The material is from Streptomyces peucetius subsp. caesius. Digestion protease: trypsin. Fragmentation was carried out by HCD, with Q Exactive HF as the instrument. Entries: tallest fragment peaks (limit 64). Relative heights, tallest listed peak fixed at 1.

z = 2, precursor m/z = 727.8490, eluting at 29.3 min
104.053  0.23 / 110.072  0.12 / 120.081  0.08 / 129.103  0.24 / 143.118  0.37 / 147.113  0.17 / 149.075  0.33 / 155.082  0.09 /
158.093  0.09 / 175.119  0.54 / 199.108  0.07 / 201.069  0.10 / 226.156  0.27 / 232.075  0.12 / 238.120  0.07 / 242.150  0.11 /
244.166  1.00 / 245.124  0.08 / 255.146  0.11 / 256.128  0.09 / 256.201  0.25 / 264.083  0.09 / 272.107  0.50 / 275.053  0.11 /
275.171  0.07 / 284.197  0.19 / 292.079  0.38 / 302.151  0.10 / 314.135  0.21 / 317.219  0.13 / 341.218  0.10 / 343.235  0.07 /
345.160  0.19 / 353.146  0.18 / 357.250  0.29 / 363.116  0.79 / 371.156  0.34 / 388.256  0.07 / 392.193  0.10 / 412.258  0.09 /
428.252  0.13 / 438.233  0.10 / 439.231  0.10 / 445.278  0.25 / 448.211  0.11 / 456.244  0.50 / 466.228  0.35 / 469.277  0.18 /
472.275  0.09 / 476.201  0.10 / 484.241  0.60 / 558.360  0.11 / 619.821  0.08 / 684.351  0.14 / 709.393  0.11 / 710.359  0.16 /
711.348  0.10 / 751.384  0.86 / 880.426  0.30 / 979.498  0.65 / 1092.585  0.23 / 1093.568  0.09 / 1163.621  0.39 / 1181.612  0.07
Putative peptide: MC[Carbamidomethyl]AIVEPQHVDR
How sure: high
Other candidates: none
Elemental formula: C60H99N19O19S2; Bonds covered: 6 of 11; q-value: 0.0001; Observed mass: 1453.683 Da; Order not shown by the fragments: M1-C2, P7-D11
Peak identities:
ion	m/z
imm M	104.053
imm H	110.072
y1-NH3	158.093
y1	175.119
a2	264.083
internal AIV	284.197
b2	292.079
internal C[Carbamidomethyl]AI	345.160
b3	363.116
b4	476.201
y6	751.384
y7	880.426
y8	979.498
y9	1092.585
y10	1163.621